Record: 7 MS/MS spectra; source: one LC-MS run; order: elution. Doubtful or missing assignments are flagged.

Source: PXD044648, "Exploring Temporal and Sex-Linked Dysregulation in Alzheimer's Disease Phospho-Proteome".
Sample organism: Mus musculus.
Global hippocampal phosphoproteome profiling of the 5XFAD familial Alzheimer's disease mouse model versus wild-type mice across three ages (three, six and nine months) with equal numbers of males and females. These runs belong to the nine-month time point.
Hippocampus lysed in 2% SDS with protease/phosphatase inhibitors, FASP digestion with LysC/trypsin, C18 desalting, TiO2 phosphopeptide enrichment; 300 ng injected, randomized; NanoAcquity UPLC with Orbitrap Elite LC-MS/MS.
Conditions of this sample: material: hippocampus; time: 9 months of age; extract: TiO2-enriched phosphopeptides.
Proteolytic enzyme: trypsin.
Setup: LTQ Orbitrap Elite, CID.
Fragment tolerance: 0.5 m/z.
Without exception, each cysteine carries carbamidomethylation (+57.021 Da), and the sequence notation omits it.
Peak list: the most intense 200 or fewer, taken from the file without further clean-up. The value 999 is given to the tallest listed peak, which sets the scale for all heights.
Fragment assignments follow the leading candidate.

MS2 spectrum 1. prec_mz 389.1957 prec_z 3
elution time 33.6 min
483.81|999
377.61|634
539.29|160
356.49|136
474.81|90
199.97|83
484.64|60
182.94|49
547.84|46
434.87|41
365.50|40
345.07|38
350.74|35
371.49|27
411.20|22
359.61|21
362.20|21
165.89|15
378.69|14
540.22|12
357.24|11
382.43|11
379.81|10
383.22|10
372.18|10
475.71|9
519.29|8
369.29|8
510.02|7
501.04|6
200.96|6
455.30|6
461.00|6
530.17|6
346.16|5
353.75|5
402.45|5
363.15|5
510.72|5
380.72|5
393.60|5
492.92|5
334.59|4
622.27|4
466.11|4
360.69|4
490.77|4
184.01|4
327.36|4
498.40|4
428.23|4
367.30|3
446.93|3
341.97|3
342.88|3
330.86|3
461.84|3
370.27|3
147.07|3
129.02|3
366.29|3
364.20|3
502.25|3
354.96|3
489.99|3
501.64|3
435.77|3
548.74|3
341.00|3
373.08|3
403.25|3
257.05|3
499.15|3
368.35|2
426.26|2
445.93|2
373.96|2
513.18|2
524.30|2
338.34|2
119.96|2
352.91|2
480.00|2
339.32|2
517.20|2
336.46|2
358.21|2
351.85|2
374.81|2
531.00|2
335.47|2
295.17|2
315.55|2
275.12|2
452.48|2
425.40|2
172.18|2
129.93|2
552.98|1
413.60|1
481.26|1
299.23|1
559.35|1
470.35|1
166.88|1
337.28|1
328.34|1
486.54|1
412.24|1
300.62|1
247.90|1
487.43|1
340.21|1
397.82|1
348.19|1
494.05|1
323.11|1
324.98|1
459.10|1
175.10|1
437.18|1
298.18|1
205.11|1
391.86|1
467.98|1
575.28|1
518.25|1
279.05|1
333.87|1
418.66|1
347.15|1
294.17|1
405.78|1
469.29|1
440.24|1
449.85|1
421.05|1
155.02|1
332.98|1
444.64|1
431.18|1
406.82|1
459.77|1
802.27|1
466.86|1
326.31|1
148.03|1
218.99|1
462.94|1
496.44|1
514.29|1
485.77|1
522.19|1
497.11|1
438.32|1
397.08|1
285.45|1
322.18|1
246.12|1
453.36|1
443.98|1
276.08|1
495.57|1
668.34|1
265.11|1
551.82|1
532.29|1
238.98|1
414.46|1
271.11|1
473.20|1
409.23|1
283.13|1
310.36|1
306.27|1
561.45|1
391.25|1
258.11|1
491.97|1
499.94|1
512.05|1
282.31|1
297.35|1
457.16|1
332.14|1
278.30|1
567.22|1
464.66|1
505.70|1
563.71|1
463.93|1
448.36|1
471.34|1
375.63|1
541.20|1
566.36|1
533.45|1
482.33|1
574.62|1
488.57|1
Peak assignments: 483.81: y8++, 356.49: p-H3PO4+++, 474.81: y8-H2O++, 199.97: b2+, 182.94: b2-NH3+, 547.84: y9++, 434.87: y8-H3PO4++, 345.07: y3+, 362.20: b7-H3PO4++
ID: AQGQIRS[Phospho]PTK (fairly high, 90%)
Intensity explained: 51% | Protein: Adenylyl cyclase-associated protein 2 (Cap2, Q9CYT6)

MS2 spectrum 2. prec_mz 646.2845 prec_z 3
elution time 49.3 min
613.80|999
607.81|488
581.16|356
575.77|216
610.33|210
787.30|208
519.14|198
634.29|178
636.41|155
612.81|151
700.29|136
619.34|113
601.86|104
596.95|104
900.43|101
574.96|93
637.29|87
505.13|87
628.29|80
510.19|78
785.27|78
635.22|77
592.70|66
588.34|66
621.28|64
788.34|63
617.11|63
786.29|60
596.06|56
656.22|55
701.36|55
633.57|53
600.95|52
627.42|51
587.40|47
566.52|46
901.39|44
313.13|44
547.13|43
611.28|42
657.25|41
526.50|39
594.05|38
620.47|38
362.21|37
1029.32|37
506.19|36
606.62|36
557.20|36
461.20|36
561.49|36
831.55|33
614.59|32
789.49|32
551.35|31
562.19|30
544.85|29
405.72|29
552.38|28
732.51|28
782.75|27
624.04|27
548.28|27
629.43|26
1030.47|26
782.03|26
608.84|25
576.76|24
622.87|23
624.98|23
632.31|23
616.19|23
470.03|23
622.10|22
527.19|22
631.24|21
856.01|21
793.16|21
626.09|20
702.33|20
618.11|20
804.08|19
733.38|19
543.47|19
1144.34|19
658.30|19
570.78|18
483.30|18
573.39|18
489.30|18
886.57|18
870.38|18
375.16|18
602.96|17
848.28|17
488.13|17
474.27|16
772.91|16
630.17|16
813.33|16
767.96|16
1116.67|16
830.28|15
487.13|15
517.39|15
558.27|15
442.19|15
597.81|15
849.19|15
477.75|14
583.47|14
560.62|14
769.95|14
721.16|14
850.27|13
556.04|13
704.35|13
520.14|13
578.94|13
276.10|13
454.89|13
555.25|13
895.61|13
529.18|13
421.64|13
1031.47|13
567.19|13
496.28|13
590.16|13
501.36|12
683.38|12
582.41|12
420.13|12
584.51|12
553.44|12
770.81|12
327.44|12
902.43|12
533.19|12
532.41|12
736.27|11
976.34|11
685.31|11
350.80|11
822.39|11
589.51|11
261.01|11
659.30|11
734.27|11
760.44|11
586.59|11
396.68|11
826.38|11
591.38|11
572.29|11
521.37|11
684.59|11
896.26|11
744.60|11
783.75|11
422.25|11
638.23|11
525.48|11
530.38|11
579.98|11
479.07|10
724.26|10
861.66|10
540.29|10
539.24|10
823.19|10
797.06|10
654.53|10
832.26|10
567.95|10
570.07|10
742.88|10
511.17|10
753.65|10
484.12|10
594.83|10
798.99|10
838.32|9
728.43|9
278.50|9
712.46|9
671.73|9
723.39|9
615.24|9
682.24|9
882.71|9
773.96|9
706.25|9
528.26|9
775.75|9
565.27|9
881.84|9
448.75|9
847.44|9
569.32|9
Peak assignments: 613.80: p-H3PO4+++, 575.77: b9++, 610.33: b10-H2O++, 787.30: y7+, 519.14: b8++, 700.29: y6+, 619.34: b10++, 900.43: y8+, 788.34: y7+ M+1, 701.36: y6+ M+1, 901.39: y8+ M+1, 313.13: b3-H3PO4+, 362.21: b6-H3PO4++, 405.72: b7-H3PO4++, 470.03: b8-H3PO4++
ID: S[Phospho]SRRSS[Phospho]SELSPEVVEK (very low, 20%); alternatively S[Phospho]SRRS[Phospho]SSELSPEVVEK (very low, 15%); alternatively SS[Phospho]RRSS[Phospho]SELSPEVVEK (very low, 15%); alternatively SS[Phospho]RRS[Phospho]SSELSPEVVEK (very low, 15%)
Same sequence; the site is what is uncertain.

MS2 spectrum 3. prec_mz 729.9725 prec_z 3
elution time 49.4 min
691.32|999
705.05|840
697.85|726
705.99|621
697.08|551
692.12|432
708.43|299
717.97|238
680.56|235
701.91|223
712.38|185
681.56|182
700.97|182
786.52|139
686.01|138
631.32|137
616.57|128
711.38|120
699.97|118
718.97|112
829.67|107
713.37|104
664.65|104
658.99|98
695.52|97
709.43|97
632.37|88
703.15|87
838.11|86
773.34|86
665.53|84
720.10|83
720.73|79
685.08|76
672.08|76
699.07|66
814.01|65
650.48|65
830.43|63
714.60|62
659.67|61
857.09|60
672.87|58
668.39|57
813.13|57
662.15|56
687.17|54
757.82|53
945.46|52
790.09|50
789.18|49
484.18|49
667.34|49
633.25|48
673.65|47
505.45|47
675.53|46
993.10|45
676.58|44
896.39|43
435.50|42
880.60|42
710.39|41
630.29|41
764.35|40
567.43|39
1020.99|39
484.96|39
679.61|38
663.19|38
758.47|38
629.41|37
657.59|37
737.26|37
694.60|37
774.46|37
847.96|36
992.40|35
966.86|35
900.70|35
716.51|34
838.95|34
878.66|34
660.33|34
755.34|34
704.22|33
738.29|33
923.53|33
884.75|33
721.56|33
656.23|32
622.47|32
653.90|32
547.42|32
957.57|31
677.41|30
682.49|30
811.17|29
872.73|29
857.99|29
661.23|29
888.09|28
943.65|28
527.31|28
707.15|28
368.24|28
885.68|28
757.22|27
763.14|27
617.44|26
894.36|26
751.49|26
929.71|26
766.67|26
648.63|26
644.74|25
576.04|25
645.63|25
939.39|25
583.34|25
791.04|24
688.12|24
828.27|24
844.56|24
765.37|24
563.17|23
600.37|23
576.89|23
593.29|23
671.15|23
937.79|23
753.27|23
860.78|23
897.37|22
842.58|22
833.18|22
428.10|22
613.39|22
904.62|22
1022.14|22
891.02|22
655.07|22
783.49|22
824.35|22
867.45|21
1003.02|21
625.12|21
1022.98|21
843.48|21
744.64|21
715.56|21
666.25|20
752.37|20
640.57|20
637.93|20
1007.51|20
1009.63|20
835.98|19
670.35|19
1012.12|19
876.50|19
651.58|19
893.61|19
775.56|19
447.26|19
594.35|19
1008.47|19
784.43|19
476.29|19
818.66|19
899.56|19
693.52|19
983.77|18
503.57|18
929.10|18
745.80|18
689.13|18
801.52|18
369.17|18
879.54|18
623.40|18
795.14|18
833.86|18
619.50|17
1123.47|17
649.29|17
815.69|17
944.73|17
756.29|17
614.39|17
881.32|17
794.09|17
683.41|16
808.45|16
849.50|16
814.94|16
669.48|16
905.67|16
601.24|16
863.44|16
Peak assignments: 697.08: p-H3PO4+++, 708.43: y12++, 616.57: y10++, 773.34: b8+, 774.46: b8+ M+1, 563.17: b6+
ID: M[Oxidation]GPSSSPIPSPS[Phospho]PS[Phospho]PTDSKR (low, 55%); alternatively M[Oxidation]GPSSSPIPS[Phospho]PSPS[Phospho]PTDSKR (very low, 15%); alternatively M[Oxidation]GPSSSPIPSPS[Phospho]PSPTDS[Phospho]KR (very low, 10%); alternatively M[Oxidation]GPSSSPIPS[Phospho]PS[Phospho]PSPTDSKR (very low, 5%)
Same sequence; the site is what is uncertain.
Protein: Protein kinase C gamma type (Prkcg, P63318)

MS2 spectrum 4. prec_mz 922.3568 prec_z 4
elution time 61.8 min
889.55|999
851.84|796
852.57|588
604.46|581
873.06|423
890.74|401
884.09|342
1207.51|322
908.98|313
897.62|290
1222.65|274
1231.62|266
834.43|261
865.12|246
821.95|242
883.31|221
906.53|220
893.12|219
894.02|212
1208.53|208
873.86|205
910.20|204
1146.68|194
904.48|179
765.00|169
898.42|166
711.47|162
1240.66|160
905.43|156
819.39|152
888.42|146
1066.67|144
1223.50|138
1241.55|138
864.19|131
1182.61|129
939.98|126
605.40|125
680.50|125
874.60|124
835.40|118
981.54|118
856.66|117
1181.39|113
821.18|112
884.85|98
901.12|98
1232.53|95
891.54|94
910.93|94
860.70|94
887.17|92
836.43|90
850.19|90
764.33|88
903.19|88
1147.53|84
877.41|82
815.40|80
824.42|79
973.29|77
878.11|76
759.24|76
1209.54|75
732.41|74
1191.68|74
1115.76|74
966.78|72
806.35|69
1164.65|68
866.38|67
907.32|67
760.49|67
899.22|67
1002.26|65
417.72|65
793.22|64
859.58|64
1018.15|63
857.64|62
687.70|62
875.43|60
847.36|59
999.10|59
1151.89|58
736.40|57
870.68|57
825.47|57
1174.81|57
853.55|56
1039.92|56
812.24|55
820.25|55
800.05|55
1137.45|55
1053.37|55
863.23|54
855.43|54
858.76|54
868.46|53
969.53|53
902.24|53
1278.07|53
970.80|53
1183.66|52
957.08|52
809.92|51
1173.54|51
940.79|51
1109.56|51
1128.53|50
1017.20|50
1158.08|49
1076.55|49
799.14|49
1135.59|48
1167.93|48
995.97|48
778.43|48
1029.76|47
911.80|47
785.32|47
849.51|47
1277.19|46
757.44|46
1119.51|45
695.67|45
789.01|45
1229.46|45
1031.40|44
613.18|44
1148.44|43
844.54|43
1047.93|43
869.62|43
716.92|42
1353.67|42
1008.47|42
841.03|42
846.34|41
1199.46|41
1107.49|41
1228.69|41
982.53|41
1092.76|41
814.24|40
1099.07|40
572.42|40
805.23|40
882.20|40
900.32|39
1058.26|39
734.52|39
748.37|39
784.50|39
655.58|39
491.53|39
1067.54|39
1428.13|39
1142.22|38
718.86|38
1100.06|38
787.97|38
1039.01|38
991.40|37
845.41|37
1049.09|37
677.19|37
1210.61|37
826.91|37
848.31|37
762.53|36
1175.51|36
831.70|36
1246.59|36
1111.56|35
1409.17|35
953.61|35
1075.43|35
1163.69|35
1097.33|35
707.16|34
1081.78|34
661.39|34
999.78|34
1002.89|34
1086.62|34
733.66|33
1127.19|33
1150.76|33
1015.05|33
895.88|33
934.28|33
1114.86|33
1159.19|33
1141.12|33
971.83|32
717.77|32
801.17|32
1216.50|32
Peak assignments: 604.46: y10++, 1207.51: y10+, 834.43: y7+, 821.95: y21+++, 893.12: b8-NH3+, 1208.53: y10+ M+1, 1146.68: b21++, 1240.66: b23++, 1066.67: b20++, 835.40: y7+ M+1, 981.54: y8+, 982.53: y8+ M+1
ID: GPSS[Phospho]QEDESGGLEDS[Phospho]PDRGACSTPEM[Oxidation]PQFESVK (very low, 30%); alternatively GPS[Phospho]SQEDESGGLEDS[Phospho]PDRGACSTPEM[Oxidation]PQFESVK (very low, 25%); alternatively GPSS[Phospho]QEDESGGLEDSPDRGACST[Phospho]PEM[Oxidation]PQFESVK (very low, 5%); alternatively GPS[Phospho]SQEDESGGLEDSPDRGACST[Phospho]PEM[Oxidation]PQFESVK (very low, 5%)
Same sequence; the site is what is uncertain.

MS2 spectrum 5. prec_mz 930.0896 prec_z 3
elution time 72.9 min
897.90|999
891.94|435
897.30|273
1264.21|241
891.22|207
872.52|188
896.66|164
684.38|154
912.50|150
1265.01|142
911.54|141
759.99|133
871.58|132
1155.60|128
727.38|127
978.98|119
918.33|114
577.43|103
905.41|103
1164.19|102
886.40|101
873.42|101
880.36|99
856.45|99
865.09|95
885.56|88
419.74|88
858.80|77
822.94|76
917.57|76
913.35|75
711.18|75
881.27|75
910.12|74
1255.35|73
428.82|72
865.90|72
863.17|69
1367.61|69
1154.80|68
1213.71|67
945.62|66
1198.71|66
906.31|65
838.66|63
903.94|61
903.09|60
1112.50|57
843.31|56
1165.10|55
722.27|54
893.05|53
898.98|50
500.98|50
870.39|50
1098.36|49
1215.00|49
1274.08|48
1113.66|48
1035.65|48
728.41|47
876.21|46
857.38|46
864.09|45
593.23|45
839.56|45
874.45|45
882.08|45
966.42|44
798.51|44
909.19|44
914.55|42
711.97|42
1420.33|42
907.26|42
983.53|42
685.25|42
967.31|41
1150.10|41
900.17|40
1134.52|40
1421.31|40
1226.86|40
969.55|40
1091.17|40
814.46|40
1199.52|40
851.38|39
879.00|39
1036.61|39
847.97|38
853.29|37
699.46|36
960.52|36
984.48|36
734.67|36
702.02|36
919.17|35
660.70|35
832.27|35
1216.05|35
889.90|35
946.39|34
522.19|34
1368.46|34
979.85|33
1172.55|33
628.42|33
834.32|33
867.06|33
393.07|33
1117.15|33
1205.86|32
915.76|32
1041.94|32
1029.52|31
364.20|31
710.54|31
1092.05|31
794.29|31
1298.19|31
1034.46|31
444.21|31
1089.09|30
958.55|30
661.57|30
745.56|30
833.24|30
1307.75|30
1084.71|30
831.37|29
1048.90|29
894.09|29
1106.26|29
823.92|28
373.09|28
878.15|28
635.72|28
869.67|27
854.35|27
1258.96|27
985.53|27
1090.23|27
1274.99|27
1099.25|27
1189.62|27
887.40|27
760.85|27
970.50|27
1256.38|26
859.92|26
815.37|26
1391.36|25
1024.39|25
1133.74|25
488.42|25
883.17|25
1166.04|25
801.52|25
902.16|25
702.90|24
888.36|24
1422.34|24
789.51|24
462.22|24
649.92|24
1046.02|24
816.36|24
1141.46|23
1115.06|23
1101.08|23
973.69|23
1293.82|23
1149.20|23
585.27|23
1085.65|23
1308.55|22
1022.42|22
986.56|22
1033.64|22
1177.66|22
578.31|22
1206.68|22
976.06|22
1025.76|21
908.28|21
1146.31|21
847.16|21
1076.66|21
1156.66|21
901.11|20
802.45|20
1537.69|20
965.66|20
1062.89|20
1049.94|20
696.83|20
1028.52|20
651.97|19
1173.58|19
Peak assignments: 897.90: p-H3PO4+++, 891.94: y23+++, 1264.21: y22++, 684.38: b12++, 759.99: y13++, 727.38: y6+, 978.98: y17++, 918.33: b17-H3PO4++, 577.43: y10++, 1164.19: y20++, 856.45: y7+, 1367.61: b12+, 728.41: y6+ M+1, 857.38: y7+ M+1, 1368.46: b12+ M+1, 462.22: b4+, 1028.52: b9-H2O+
ID: NM[Oxidation]TVEQLLTGS[Phospho]PTS[Phospho]PTVEPEKPTR (fairly high, 90%)
Intensity explained: 26% | Protein: (E3-independent) E2 ubiquitin-conjugating enzyme UBE2O (Ube2o, Q6ZPJ3)

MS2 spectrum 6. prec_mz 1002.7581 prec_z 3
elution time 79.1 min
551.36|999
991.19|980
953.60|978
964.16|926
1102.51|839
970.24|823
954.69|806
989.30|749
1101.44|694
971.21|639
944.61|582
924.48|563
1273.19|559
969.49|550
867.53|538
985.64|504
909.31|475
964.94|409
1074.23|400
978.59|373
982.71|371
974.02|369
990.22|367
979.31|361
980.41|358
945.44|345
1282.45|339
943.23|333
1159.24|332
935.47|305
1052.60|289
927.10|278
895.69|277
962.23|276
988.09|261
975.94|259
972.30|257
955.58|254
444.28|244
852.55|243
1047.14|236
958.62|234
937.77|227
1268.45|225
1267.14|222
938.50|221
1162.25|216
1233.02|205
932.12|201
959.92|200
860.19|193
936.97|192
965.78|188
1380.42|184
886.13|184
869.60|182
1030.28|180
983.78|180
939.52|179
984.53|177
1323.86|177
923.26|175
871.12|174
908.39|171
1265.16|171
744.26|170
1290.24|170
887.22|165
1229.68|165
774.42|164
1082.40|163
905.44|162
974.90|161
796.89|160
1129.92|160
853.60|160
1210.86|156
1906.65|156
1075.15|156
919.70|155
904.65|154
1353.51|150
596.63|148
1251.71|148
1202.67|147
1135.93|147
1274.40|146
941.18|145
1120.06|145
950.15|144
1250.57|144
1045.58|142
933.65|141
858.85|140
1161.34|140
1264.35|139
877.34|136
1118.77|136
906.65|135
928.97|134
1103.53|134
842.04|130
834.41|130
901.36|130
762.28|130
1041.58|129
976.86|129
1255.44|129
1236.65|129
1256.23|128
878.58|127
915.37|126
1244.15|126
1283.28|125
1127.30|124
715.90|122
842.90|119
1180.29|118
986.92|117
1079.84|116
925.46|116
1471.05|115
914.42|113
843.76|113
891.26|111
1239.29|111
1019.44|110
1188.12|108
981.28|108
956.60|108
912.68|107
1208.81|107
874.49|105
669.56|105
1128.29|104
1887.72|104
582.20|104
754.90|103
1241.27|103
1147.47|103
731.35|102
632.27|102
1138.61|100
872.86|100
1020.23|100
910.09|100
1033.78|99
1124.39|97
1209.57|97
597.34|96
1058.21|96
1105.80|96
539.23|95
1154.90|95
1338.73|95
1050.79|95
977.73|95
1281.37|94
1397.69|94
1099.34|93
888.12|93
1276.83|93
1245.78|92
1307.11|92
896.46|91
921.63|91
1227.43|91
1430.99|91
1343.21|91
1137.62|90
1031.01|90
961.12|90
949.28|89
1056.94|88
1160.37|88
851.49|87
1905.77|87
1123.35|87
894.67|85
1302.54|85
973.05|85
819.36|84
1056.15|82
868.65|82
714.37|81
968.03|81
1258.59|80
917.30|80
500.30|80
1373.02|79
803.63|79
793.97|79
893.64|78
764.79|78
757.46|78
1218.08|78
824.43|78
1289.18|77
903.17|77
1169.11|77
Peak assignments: 551.36: y10++, 953.60: b17++, 970.24: p-H3PO4+++, 989.30: y18++, 1101.44: y10+, 944.61: b17-H2O++, 924.48: y17++, 1273.19: b23-H2O++ or b11+, 867.53: y16++, 1074.23: y20++, 1282.45: b23++, 1159.24: b10+, 444.28: y4+, 852.55: b15++, 860.19: b7+, 1030.28: b9+, 1202.67: y11+, 1045.58: y19++, 762.28: b7-H3PO4+, 1255.44: b11-H2O+, 1188.12: b21++, 632.27: y6+, 1245.78: y23++, 1160.37: b10+ M+1, 1905.77: b17+, 819.36: b8-H3PO4+ or y15++, 917.30: b8+, 1373.02: y25++, 803.63: b15-H3PO4++, 893.64: b16-H2O++, 1289.18: y24++, 903.17: b16++
ID: M[Oxidation]DS[Phospho]SNTQGIENPGFETTPPFQGMPEAK (low, 45%); alternatively M[Oxidation]DSS[Phospho]NTQGIENPGFETTPPFQGMPEAK (low, 45%)
Same sequence; the site is what is uncertain.
Protein: V-set immunoregulatory receptor (Vsir, A0A171EBK7)

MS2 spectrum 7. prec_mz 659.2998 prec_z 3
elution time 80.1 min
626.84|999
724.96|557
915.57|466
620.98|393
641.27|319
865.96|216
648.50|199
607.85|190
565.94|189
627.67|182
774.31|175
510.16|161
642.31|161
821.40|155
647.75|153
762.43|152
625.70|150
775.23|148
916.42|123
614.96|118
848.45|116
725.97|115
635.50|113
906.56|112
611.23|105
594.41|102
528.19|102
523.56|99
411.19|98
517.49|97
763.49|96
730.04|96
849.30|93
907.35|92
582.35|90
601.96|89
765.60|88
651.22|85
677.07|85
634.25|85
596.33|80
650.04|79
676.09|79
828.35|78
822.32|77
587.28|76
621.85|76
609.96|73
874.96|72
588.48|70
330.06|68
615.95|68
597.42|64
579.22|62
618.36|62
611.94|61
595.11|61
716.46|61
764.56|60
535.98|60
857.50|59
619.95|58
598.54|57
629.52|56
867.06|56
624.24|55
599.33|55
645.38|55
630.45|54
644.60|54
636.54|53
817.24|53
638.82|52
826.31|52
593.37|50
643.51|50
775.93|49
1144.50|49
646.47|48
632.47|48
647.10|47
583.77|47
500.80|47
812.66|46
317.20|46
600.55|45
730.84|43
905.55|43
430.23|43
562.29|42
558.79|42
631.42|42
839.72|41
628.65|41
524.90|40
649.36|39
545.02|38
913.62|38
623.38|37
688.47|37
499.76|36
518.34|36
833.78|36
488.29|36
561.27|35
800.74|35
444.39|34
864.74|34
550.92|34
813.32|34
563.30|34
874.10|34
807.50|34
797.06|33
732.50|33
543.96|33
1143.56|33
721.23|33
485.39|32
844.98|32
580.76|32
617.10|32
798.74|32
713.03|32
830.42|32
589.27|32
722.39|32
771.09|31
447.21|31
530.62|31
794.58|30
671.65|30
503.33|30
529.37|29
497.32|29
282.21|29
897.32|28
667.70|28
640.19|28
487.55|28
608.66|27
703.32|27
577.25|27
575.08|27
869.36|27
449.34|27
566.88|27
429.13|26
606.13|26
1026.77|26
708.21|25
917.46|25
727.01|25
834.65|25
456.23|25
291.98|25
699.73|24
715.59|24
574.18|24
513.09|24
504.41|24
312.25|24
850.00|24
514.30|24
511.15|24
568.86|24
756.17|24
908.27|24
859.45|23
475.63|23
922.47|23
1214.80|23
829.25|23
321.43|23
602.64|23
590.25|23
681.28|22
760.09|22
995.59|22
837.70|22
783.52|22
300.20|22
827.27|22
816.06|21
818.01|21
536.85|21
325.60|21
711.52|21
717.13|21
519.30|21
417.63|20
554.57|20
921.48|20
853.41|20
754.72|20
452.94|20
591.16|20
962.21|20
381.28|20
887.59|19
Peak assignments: 626.84: p-H3PO4+++, 724.96: y13++ or b14-H3PO4++, 915.57: b17++, 641.27: y12++, 648.50: y6+, 607.85: b11++, 510.16: b5-H2O+, 821.40: b15-H2O++, 762.43: y7+, 906.56: b17-H2O++, 528.19: b5+, 523.56: b10-H3PO4++, 411.19: b4-H2O+, 517.49: y5+, 763.49: y7+ M+1, 317.20: y3+, 649.36: y6+ M+1, 518.34: y5+ M+1, 529.37: b5+ M+1, 511.15: b5-H2O+ M+1
ID: EVAEVS[Phospho]PLS[Phospho]AANMSIAVK (high, 99%)
Intensity explained: 30% | Protein: Voltage-dependent P/Q-type calcium channel subunit alpha-1A (Cacna1a, P97445)